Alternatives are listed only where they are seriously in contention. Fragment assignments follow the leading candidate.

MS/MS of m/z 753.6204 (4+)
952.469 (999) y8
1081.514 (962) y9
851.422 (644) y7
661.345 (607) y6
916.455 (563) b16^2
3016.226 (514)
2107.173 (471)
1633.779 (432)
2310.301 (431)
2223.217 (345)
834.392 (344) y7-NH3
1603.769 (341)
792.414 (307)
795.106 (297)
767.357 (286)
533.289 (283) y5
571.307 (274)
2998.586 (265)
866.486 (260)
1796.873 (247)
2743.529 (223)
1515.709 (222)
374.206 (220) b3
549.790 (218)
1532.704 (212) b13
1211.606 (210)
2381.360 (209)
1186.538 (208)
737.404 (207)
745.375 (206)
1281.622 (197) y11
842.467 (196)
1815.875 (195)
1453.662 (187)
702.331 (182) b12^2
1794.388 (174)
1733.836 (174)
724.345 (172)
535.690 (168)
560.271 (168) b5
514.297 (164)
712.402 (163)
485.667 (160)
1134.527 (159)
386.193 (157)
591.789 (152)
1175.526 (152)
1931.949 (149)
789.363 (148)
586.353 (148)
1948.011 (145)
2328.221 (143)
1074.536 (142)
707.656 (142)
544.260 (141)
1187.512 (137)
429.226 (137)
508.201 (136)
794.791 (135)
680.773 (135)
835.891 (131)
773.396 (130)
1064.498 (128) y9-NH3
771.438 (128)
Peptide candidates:
#1 M(ox)LLADQGQSWKEEVVTVETW(kyn)QEGSLK - 40%
Precursor neutral mass: 3010.452 Da

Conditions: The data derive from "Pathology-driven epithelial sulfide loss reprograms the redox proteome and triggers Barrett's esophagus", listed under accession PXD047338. The material is from Homo sapiens. Sample conditions: material: esophageal biopsy. Digestion of the proteins employed trypsin. Mass spectrometer: timsTOF Pro 2.